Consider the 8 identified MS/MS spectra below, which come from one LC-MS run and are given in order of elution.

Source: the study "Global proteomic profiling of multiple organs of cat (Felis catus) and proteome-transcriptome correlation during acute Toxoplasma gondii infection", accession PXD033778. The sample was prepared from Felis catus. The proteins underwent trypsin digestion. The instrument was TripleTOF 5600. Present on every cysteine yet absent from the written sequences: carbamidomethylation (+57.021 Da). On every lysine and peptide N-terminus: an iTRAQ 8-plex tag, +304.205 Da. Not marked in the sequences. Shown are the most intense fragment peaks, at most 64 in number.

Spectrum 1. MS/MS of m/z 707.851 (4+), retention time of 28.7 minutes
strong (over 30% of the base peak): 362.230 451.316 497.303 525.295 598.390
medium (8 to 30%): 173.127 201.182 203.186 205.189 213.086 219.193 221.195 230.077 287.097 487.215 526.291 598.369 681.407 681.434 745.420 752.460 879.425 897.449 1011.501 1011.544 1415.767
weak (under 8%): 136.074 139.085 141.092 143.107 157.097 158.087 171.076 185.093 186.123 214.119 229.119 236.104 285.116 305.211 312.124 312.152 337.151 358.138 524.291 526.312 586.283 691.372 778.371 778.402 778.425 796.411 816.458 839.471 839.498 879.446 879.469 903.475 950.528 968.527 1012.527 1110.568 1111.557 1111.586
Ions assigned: y(1) = 451.316 | y(2) = 598.390 | y(3) = 745.420 | y(4) = 816.458 | b(1) = 362.230 | b(2) = 525.295 | b(5) = 796.411 | b(6) = 897.449 | b(7) = 1011.501 | b(8) = 1110.568 | y(4)-CH4SO = 752.460 | y(6)-CH4SO = 968.527 | b(4)-H2O = 691.372 | b(5)-H2O = 778.402 | b(6)-H2O = 879.446 | a(2) = 497.303 | int. PS-CO = 157.097 | int. PS = 185.093 | int. NV-CO = 186.123 | int. NV = 214.119 | int. VE = 229.119 | int. ND = 230.077 | int. NDG = 287.097 | int. PSSTN = 487.215 | int. PSSTNV = 586.283 | immonium Y = 136.074 | intact tag = 305.211
Putative peptide: GYPSSTNVETVNDGAESAM(ox)FK
Confidence: 99%
Formula: C107[13C]14H190N30[15N]2O43S
Theoretical neutral mass: 2827.3796 Da
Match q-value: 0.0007
Stretches of unproven order: P3-S5, E9-S17

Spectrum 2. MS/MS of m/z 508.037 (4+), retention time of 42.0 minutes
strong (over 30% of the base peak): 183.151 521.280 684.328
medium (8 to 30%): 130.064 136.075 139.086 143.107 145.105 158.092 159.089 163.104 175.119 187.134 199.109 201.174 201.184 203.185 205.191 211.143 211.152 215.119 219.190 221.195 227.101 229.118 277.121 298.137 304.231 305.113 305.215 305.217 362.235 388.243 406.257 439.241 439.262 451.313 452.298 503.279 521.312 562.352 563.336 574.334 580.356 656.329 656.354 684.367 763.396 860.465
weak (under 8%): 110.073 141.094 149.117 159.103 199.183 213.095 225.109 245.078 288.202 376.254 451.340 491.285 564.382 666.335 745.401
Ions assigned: y(1) = 451.313 | y(2) = 580.356 | b(1) = 406.257 | b(2) = 521.280 | y(2)-H2O = 562.352 | y(2)-NH3 = 563.336 | b(2)-H2O = 503.279 | b(3)-H2O = 666.335 | a(3) = 656.354 | immonium Y = 136.075 | intact tag = 305.215
Putative peptide: TDYIPLLDVDEK
Confidence: 90%
Formula: C78[13C]14H149N19[15N]2O29
Theoretical neutral mass: 2028.1240 Da
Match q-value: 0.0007
Stretches of unproven order: Y3-D10

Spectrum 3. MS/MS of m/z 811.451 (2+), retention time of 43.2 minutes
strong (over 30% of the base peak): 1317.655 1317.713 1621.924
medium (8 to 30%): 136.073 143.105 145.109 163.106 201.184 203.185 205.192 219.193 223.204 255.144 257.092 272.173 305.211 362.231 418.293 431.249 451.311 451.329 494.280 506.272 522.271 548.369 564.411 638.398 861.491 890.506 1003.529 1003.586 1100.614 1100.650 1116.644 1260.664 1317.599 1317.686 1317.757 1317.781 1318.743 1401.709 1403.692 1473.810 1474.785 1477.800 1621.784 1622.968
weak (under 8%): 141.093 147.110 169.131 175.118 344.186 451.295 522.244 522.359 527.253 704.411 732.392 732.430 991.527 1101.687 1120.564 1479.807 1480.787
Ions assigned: y(1) = 175.118 | y(2) = 272.173 | y(4) = 506.272 | y(6) = 732.430 | y(8) = 890.506 | y(9) = 1003.586 | y(10) = 1100.650 | y(11) = 1260.664 | b(1) = 362.231 | b(2) = 522.271 | b(4) = 732.392 | b(8) = 1116.644 | y(2)-NH3 = 255.144 | intact tag = 305.211
Putative peptide: GCPISAILFSPR
Confidence: 99%
Formula: C66[13C]7H120N19[15N]O19S
Theoretical neutral mass: 1620.8965 Da
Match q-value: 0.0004
Stretches of unproven order: S5-A6, F9-S10

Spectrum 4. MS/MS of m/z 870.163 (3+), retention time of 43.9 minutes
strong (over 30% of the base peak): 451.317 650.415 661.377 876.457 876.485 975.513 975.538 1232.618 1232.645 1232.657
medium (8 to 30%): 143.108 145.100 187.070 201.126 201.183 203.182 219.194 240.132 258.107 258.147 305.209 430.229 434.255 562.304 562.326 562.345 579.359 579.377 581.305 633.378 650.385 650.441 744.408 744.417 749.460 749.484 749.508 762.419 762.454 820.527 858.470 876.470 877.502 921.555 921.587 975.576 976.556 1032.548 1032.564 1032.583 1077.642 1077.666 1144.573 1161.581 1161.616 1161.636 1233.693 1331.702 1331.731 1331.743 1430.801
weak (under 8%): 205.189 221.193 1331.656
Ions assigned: y(1) = 451.317 | y(2) = 579.377 | y(3) = 650.415 | y(4) = 749.484 | y(5) = 820.527 | y(6) = 921.555 | y(8) = 1077.666 | b(1) = 434.255 | b(2) = 562.304 | b(3) = 661.377 | b(4) = 762.419 | b(5) = 876.470 | b(6) = 975.538 | b(7) = 1032.564 | b(8) = 1161.616 | b(9) = 1232.645 | b(10) = 1331.702 | b(11) = 1430.801 | y(2)-NH3 = 562.345 | b(4)-H2O = 744.417 | b(5)-H2O = 858.470 | b(8)-NH3 = 1144.573 | a(3) = 633.378 | int. GE = 187.070 | int. GEA = 258.107 | int. VTG = 258.147
Putative peptide: EQVTNVGEAVVTGVTAVAQK
Confidence: 99%
Formula: C99[13C]14H194N30[15N]2O37
Theoretical neutral mass: 2607.4693 Da
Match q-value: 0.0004
Stretches of unproven order: G13-V14

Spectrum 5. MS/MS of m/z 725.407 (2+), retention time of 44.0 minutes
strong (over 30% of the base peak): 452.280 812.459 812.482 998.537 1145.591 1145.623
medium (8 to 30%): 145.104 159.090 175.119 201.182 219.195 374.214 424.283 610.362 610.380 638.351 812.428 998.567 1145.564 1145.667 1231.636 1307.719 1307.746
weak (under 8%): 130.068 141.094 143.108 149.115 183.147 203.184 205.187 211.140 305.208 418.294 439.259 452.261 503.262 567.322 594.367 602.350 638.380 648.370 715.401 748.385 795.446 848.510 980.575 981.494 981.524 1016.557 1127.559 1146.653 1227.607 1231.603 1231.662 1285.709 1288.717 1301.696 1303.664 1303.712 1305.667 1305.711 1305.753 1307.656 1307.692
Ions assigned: y(1) = 175.119 | y(3) = 374.214 | y(4) = 503.262 | y(6) = 715.401 | y(7) = 812.459 | y(8) = 998.537 | b(1) = 452.280 | b(2) = 638.351 | b(4) = 848.510 | y(7)-NH3 = 795.446 | y(8)-NH3 = 981.524 | a(1) = 424.283 | a(2) = 610.362 | immonium W = 159.090
Putative peptide: FWPLVEQAR
Confidence: 99%
Formula: C62[13C]7H104N17[15N]O16
Theoretical neutral mass: 1448.8083 Da
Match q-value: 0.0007
Stretches of unproven order: Q7-A8

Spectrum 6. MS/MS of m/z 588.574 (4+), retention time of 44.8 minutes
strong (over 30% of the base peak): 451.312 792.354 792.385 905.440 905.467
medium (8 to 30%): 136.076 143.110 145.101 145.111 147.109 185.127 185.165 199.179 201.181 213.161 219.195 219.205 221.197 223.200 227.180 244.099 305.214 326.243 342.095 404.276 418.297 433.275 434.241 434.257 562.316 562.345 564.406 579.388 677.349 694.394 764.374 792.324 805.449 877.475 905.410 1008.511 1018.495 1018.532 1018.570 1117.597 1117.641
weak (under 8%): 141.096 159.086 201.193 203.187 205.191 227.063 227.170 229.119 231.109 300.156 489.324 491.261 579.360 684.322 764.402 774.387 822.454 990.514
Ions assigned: y(1) = 451.312 | y(2) = 579.388 | y(3) = 694.394 | y(4) = 822.454 | y(6) = 1008.511 | b(1) = 434.257 | b(2) = 562.316 | b(3) = 677.349 | b(4) = 792.354 | b(5) = 905.440 | b(6) = 1018.532 | b(7) = 1117.597 | y(2)-NH3 = 562.345 | y(4)-NH3 = 805.449 | y(6)-H2O = 990.514 | int. LLV = 326.243
Putative peptide: EQDDLLVLLADQDQK
Confidence: 99%
Formula: C88[13C]14H171N25[15N]2O35
Theoretical neutral mass: 2350.2841 Da
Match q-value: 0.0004
Stretches of unproven order: A10-D11

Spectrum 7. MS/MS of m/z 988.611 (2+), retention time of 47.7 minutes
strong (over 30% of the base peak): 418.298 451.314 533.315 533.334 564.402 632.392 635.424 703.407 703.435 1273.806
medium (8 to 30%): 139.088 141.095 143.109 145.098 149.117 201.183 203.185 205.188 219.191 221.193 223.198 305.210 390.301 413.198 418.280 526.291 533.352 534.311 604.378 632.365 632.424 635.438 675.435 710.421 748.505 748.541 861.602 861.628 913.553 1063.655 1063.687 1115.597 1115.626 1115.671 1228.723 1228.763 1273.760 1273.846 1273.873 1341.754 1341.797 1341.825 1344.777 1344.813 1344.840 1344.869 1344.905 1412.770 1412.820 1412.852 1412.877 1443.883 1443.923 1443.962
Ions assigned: y(1) = 451.314 | y(2) = 564.402 | y(3) = 635.438 | y(5) = 861.602 | y(7) = 1063.655 | y(9) = 1273.806 | y(10) = 1344.840 | y(11) = 1443.923 | b(1) = 418.298 | b(2) = 533.315 | b(3) = 632.392 | b(4) = 703.435 | b(6) = 913.553 | b(8) = 1115.626 | b(9) = 1228.723 | b(10) = 1341.797 | b(11) = 1412.820 | a(1) = 390.301 | a(4) = 675.435 | int. PISDI = 526.291
Putative peptide: LDVAPISDIIAIK
Confidence: 99%
Formula: C77[13C]14H158N20[15N]2O25
Theoretical neutral mass: 1975.2179 Da
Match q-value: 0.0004
Stretches of unproven order: P5-I6, S7-D8

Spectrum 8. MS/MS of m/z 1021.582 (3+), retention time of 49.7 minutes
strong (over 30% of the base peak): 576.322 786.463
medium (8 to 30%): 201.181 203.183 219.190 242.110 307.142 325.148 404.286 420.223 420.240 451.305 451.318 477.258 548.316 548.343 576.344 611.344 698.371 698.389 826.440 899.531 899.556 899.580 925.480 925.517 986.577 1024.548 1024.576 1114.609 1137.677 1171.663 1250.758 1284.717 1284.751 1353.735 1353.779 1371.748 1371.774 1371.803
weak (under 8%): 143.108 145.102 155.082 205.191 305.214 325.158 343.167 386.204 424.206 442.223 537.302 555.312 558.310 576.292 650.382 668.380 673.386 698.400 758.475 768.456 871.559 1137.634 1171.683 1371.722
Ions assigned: y(1) = 451.318 | y(2) = 611.344 | y(3) = 698.389 | y(4) = 826.440 | y(5) = 925.517 | y(6) = 1024.576 | y(7) = 1137.677 | y(8) = 1250.758 | b(1) = 420.240 | b(2) = 477.258 | b(3) = 576.322 | b(4) = 673.386 | b(5) = 786.463 | b(6) = 899.556 | b(7) = 986.577 | b(9) = 1171.663 | b(10) = 1284.751 | b(11) = 1371.774 | b(3)-H2O = 558.310 | b(5)-H2O = 768.456 | b(11)-H2O = 1353.779 | a(3) = 548.343 | a(5) = 758.475 | a(6) = 871.559 | int. PG = 155.082 | int. LSQG = 386.204 | int. PGSTVL = 555.312 | intact tag = 305.214
Putative peptide: DGVPLLSQGLSPGSTVLLVVQSCK
Confidence: 99%
Formula: C121[13C]14H232N34[15N]2O41S
Theoretical neutral mass: 3061.7307 Da
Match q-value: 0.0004
Stretches of unproven order: Q8-G9, P12-V16